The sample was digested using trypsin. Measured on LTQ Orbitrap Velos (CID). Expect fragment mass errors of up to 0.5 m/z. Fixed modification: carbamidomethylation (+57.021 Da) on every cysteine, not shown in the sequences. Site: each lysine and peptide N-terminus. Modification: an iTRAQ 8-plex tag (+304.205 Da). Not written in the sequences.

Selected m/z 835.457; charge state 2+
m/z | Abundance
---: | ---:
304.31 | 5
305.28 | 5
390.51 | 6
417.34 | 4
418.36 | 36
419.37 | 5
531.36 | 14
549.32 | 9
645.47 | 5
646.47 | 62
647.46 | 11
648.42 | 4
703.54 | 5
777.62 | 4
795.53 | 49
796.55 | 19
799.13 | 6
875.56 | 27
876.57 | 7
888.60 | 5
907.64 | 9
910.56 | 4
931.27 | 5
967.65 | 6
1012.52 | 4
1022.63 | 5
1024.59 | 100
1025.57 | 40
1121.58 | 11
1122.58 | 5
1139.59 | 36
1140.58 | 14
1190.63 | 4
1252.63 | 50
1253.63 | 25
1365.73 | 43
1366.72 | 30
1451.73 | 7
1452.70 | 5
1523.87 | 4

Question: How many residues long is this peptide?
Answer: Its length is 13 residues.

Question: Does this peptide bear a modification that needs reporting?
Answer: No modifications to list.

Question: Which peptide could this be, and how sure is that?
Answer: {"LLDGGDFVSLSSR": "very strong"}

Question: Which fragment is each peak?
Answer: 390.51 [a1], 418.36 [b1], 419.37 [b1 13C], 531.36 [b2 or y5-H2O], 549.32 [y5], 646.47 [b3], 647.46 [b3 13C], 703.54 [b4], 777.62 [y7-H2O], 795.53 [y7], 796.55 [y7 13C], 875.56 [b6], 876.57 [b6 13C], 910.56 [y8], 967.65 [y9], 1022.63 [b7], 1024.59 [y10], 1025.57 [y10 13C], 1121.58 [b8 or y11-H2O], 1139.59 [y11], 1140.58 [y11 13C], 1190.63 [b9-H2O], 1252.63 [y12], 1253.63 [y12 13C]

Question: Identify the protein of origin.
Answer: Estrogen-induced osteoclastogenesis regulator 1 (Eeig1, A0ABK0LPZ9, Rattus norvegicus), residues 37 to 49.